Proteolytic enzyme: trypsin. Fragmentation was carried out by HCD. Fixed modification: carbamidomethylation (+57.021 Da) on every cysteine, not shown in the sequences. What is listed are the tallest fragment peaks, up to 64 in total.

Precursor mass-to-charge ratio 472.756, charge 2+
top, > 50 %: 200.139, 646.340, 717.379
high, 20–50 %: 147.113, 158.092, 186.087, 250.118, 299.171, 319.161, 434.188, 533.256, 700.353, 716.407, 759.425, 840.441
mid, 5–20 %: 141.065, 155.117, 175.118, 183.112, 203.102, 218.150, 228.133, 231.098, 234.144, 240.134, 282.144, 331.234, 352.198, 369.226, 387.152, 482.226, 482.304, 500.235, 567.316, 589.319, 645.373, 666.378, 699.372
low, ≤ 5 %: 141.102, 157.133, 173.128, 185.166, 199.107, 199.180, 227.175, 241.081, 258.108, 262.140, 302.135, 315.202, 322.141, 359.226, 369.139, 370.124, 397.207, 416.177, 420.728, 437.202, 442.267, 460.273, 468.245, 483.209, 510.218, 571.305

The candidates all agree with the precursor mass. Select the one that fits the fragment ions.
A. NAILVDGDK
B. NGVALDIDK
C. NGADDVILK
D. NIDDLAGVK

A.

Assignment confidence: 99%
Marked peaks:
- 147.11: y1
- 158.09: a2
- 186.09: b2
- 262.14: y2
- 282.14: b3-NH3
- 299.17: b3
- 302.14: y3-NH3
- 319.16: y3
- 387.15: VDGD internal
- 416.18: y4-H2O
- 434.19: y4
- 533.26: y5
- 646.34: y6
- 759.43: y7